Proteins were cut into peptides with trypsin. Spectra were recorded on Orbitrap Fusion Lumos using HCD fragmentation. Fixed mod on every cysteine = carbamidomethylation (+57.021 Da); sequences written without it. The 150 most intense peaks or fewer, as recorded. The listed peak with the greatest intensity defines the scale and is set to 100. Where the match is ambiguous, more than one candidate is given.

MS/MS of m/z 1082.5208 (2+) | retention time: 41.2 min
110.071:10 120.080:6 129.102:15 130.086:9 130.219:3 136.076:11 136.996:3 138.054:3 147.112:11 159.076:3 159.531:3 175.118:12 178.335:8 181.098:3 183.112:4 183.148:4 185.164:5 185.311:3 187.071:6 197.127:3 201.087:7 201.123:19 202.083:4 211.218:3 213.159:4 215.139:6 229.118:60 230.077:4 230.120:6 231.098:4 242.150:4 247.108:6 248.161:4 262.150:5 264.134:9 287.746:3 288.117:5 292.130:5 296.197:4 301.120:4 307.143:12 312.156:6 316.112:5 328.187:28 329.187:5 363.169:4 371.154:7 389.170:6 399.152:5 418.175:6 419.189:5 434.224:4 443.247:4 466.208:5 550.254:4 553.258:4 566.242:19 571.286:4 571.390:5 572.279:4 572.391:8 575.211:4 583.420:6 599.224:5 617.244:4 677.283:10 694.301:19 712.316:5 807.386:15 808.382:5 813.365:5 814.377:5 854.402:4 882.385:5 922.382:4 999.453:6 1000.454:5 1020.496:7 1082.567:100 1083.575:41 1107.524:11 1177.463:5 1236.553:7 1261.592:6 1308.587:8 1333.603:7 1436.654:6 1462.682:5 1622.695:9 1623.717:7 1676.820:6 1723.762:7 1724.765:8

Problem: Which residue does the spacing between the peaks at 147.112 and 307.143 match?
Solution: Observed difference: 160.031. Matching residue: cysteine (C) with carbamidomethylation. Residue mass: 160.031.

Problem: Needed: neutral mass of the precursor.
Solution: 2163.027 Da = 2 × (m/z − 1.00728).

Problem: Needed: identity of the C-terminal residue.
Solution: That is lysine (K).

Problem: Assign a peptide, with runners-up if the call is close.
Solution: VEVITGEEAESNVLQMQCK (almost certain, 99%)

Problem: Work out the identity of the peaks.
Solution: y1-H2O (129.10); y1-NH3 (130.09); y1 (147.11); int(TG) (159.08); int(VI-CO) (185.16); int(GE) (187.07); int(IT-H2O) (197.13); int(EA) (201.09); a2 (201.12); int(SN) (202.08); int(VI) (213.16); int(IT) (215.14); b2 (229.12); b2 iso1 (230.12); int(LQ) (242.15); int(TGE) (288.12); y2 (307.14); int(GEE) (316.11); b3 (328.19); b3 iso1 (329.19); y3-NH3 (418.18); int(EVIT) (443.25); y4 (566.24); y5 (694.30); y6 (807.39); y6 iso1 (808.38); y8 (1020.50); y9 (1107.52); y12 (1436.65); y15 (1723.76); y15 iso1 (1724.77)

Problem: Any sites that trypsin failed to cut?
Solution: Count: 0.

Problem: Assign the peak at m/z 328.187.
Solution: Peak at m/z 328.187, assigned b3: the first 3 residues (VEV), charge 1+.

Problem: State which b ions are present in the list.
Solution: b2 and b3.